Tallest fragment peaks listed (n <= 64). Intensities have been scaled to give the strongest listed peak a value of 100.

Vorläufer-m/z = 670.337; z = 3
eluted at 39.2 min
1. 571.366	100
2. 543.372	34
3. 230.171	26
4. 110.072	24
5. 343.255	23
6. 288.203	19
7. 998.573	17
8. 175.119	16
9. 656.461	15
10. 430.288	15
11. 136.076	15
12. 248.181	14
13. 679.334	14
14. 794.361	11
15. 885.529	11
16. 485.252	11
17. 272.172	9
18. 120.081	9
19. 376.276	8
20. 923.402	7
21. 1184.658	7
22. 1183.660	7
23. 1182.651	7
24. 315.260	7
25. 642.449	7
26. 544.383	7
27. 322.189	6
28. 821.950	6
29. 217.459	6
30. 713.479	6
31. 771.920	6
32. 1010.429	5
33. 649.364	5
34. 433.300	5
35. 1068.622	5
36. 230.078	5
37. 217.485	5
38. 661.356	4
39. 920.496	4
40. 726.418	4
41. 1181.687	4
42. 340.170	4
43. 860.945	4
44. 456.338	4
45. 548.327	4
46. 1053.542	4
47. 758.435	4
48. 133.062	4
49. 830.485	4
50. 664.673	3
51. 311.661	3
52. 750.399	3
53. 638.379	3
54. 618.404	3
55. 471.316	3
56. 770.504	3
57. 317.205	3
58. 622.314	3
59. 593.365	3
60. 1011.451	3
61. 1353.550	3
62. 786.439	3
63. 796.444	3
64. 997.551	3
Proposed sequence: [TMT6plex]-SLLLGGDNSEN[Deamidated]GHYFR
Confidence: 99%
Also possible: none found
Formula: C85[13C]4H134N23[15N]O29
Theoretical neutral mass: 2007.9853 Da
Intensity explained: 42%
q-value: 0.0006
From protein: Pappalysin 2 (Pappa2, A0A0G2JU68)
Precursor neutral mass: 2007.989 Da
Annotation: 175.119 y1 +R | 322.189 y2 +F | 485.252 y3 +Y | 622.314 y4 +H | 311.661 y4++ | 679.334 y5 +G | 340.170 y5++ | 794.361 y6 +N[Deamidated] | 923.402 y7 +E | 1010.429 y8 +S | 1353.550 y12 | 317.205 b1 +[TMT6plex]-S | 430.288 b2 +L | 543.372 b3 +L | 656.461 b4 +L | 713.479 b5 +G | 770.504 b6 +G | 885.529 b7 +D | 230.078 int(GGD) | 110.072 H immonium | 120.081 F immonium | 136.076 Y immonium | 230.171 tag ion

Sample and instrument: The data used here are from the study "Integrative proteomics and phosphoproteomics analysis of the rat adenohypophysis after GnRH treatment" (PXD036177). Sample origin: Rattus norvegicus. Conditions of this sample: material: adenohypophysis; multiplexed conditions: negative control and GnRH (gonadorelin) treated. The protease used was trypsin. Acquisition details: instrument Q Exactive HF, fragmentation HCD.